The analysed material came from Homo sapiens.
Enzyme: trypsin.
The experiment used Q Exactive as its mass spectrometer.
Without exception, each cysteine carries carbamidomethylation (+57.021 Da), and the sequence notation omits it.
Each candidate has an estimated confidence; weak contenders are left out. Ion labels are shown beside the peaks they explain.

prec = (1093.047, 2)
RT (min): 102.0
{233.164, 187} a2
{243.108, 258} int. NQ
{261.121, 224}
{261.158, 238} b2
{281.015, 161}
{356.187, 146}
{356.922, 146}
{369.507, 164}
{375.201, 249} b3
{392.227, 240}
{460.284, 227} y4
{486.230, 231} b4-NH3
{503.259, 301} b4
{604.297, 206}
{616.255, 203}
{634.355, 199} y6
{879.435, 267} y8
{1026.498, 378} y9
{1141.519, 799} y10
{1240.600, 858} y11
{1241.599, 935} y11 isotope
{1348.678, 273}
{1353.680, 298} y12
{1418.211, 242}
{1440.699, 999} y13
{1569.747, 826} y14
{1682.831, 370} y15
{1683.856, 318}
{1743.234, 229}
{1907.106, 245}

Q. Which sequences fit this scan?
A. IFNQLESIVDFNMSSALTR 0.99

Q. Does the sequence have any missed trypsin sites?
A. None present.

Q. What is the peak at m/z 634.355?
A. The signal at m/z 634.355 corresponds to y6, namely the last 6 residues (SSALTR), charge 1+.

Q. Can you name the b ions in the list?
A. b2, b3 and b4.